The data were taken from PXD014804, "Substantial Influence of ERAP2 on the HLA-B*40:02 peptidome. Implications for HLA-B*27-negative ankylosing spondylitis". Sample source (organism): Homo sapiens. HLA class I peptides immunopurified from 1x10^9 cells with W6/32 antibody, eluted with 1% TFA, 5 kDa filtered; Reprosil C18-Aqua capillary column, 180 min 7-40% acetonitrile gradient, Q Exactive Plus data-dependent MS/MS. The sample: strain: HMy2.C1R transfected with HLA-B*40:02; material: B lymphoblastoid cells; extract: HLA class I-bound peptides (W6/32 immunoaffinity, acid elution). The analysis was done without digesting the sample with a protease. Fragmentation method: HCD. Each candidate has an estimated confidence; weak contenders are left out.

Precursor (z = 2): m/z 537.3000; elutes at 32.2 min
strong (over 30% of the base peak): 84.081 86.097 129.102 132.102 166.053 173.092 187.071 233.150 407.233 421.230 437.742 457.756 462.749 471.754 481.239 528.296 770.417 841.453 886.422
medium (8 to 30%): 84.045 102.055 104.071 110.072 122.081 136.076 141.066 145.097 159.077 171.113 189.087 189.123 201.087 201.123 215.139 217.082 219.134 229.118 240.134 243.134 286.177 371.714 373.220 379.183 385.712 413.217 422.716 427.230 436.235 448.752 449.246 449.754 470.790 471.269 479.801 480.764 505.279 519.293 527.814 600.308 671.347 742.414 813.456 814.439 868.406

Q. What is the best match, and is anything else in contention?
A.
* GERKEAVATL (0.99)

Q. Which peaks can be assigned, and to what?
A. 132.102 (y1), 233.150 (y2), 187.071 (b2), 471.269 (b4), 600.308 (b5), 671.347 (b6), 770.417 (b7), 385.712 (b7(2+)), 841.453 (b8), 421.230 (b8(2+)), 471.754 (b9(2+)), 215.139 (y2-18), 286.177 (y3-18), 462.749 (b9-18(2+)), 159.077 (a2), 813.456 (a8), 528.296 (parent-18(2+)), 145.097 (int AT-28), 171.113 (int AV), 173.092 (int AT), 201.087 (int EA), 84.045 (immonium E-18), 84.081 (immonium K-17), 86.097 (immonium L/I), 102.055 (immonium E)